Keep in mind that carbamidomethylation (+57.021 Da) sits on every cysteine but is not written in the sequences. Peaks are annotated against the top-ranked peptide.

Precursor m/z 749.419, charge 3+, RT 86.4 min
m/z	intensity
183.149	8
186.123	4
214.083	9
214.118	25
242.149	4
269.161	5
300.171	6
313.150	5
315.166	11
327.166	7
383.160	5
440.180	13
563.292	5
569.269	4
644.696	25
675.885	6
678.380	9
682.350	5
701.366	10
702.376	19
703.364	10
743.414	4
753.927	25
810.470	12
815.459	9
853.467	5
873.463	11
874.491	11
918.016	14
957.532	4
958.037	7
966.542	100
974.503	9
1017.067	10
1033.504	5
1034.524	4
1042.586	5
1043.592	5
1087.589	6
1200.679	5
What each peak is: 853.467 y8, 675.885 y12^2+, 753.927 y14^2+ +GV, 810.470 y15^2+ +I, 918.016 y17^2+ +SQ, 966.542 y18^2+ +P, 644.696 y18^3+, 1017.067 y19^2+ +T, 678.380 y19^3+, 214.118 b2 +(+43.01)-GL, 315.166 b3 +T, 957.532 y18-H2O^2+, 958.037 y18-NH3^2+, 186.123 a2, 743.414 precursor-H2O^3+, 242.149 QI internal, 313.150 PSQ internal
Peptide: (+43.01)-GLTPSQIGVILRDSHGVAQVR
Certainty: probable
Elemental formula: C96H164N32O30; Theoretical neutral mass: 2245.2291 Da; Protein match: Small ribosomal subunit protein uS15 (RPS13, P62277); Organism: Homo sapiens

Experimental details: The sample derives from Homo sapiens. Peptides were generated by digestion with trypsin. Fragment ions were generated by HCD.